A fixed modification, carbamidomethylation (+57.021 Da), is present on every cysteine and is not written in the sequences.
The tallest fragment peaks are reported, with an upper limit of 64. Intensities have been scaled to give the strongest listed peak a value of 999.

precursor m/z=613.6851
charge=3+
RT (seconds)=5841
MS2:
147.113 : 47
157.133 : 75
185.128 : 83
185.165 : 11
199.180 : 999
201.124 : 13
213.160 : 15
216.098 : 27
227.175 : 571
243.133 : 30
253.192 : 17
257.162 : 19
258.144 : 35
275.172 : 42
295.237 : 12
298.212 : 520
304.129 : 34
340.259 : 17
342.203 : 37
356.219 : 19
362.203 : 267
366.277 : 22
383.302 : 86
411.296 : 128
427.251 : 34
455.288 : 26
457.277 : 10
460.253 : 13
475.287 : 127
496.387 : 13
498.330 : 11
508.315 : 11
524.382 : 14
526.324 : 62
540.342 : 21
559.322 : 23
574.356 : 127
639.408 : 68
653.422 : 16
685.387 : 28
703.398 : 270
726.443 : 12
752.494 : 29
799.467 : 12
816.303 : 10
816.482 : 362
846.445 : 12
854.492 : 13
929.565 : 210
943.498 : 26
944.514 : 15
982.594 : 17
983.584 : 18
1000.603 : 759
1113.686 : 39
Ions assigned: 460.253 (y4); 559.322 (y5 +V); 846.445 (y8 +GMV); 943.498 (y9 +P); 213.160 (b2 +VL); 185.165 (a2)
Shortlist:
1. VLTVLEQIPGMVVVADR (probable, 90%)
Modifications: none
Elemental formula: C82H143N21O24S
Backbone bonds with an ion: 5 of 16
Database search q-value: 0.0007
Observed mass: 1838.033 Da
Probable second peptide in the scan: LIALLEVLSQK (2+), giving 147.113 (y1); 227.175 (b2); 275.172 (y2); 298.212 (b3); 362.203 (y3); 411.296 (b4); 475.287 (y4); 524.382 (b5); 574.356 (y5); 653.422 (b6); 703.398 (y6); 752.494 (b7); 816.482 (y7); 929.565 (y8); 1000.603 (y9); 1113.686 (y10)

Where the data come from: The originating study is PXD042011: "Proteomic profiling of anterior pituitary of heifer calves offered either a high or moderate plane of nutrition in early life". The specimen is from Bos taurus. Sample details: material: anterior pituitary; time: 21 weeks of age. The proteins were cleaved with trypsin. MS2 spectra: HCD, acquired on Q Exactive HF.